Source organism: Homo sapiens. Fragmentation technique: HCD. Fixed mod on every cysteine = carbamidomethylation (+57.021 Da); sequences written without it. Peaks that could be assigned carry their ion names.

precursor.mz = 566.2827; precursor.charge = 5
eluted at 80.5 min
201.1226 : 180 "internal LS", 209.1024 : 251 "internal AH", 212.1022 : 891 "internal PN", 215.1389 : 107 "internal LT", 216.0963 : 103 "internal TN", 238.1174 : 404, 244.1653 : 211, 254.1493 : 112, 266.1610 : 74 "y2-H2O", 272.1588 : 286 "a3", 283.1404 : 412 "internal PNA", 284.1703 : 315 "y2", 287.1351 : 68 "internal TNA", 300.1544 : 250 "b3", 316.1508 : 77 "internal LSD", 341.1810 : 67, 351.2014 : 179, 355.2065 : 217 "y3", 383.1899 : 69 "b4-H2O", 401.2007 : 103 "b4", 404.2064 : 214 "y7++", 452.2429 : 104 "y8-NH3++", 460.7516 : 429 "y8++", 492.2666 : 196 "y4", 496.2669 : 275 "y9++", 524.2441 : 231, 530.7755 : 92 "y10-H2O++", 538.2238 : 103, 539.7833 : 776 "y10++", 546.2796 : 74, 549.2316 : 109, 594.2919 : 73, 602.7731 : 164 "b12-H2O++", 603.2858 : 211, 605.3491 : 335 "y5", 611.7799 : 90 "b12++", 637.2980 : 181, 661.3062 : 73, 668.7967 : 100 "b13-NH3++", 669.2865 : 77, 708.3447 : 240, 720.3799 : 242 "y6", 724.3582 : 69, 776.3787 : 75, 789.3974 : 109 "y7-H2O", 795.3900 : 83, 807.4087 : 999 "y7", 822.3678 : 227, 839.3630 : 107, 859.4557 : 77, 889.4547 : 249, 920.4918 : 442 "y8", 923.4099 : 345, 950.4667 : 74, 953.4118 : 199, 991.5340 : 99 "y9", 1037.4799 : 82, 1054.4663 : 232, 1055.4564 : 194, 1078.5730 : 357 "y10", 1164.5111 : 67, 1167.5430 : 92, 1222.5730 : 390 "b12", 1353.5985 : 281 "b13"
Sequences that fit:
#1 DALTNAVAHVDDMPNALSALSDLHAHK with an M+1 precursor (very likely)
Modifications: none
Molecular formula: C120H192N36O41S
Explained intensity: 67%
Neutral mass: 2826.377 Da (M+1 peak)